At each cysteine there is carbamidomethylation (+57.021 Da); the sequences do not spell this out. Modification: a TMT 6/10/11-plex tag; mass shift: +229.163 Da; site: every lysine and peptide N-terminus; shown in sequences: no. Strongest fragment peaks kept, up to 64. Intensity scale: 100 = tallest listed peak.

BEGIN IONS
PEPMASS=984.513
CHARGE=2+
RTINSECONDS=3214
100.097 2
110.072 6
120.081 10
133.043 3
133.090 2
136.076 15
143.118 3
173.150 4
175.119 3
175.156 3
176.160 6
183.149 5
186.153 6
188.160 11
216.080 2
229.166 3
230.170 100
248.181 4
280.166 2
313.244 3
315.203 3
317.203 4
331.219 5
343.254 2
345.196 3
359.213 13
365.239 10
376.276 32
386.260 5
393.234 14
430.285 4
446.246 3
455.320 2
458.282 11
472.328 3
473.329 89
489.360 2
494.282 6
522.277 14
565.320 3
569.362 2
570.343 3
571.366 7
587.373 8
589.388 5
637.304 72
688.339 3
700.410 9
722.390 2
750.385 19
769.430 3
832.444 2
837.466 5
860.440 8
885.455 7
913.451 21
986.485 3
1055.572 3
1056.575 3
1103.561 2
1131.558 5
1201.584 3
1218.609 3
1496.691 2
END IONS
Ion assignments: 376.276 y1 +K, 473.329 y2 +P, 587.373 y3 +N, 837.466 y5 +SY, 1055.572 y7 +AF, 393.234 b1 +Y, 522.277 b2 +E, 637.304 b3 +D, 750.385 b4 +L, 913.451 b5 +Y, 1131.558 b7 +AF, 455.320 y2-H2O, 569.362 y3-H2O, 570.343 y3-NH3, 365.239 a1, 494.282 a2, 722.390 a4, 885.455 a5, 1103.561 a7, 120.081 imm F, 136.076 imm Y, 230.170 cleaved tag, 1056.575 y7 isotope
Sequences that fit:
1. YEDLYAFSYNPK, 0.99
Share of listed intensity explained: 72% | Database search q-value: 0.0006 | Protein match: Phosphatidylinositol-3,5-bisphosphate 3-phosphatase MTMR6 (Mtmr6, Q8VE11) | Position in protein: 104-115 | Species: Mus musculus | Precursor neutral mass: 1967.011 Da | Residues whose order the peaks leave open: A6-F7, S8-Y9

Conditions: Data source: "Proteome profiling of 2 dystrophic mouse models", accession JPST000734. The biological material was derived from Mus musculus. Recorded for this sample: strain: C57BL/6 background; material: tibialis anterior muscle; health: mixed: healthy and Duchenne muscular dystrophy models; time: 16 weeks of age; multiplexed genotypes: wild type, mdx, mdx52 (3 mice each); fraction: IEF fraction 37. The digestion used trypsin. Note that the data were acquired on Q Exactive with HCD fragmentation.